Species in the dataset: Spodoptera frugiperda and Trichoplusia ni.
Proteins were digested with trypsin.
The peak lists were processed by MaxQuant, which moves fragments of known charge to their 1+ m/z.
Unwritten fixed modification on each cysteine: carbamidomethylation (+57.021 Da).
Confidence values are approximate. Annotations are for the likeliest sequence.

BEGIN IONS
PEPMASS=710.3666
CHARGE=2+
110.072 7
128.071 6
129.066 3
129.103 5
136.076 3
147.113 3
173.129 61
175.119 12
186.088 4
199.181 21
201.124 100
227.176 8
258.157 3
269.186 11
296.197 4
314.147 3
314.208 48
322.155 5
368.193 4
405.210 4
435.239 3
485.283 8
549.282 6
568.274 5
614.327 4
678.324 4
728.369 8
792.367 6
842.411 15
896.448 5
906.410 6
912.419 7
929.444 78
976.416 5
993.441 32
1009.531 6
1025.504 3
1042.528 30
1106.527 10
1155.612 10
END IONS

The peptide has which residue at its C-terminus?
Arginine, i.e. R.

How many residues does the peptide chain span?
12 residues long.

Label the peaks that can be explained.
201.124 b2+
929.444 y8-CH4SO+
173.129 a2+
314.208 b3+
993.441 y8+
1042.528 y9-CH4SO+
199.181 int LL-CO
842.411 y7-CH4SO+
175.119 y1+
1106.527 y9+
1155.612 y10-CH4SO+
728.369 y6-CH4SO+
227.176 int LL
485.283 y4-CH4SO+
906.410 y7+
549.282 y4+
792.367 y6+
322.155 y2+
976.416 y8-NH3+
614.327 y5-CH4SO+
678.324 y5+
296.197 b3-H2O+
258.157 y2-CH4SO+
435.239 y3+

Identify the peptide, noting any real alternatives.
SLLISNNENIM[+15.9949]R
Confidence: 99%

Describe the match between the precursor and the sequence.
Taking 710.3667 as the calculated m/z, the error equals -0.1 ppm.

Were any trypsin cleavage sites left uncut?
Zero.

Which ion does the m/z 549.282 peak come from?
That's y4+ at m/z 549.282, in other words the last 4 residues (NIMR), charge 1+.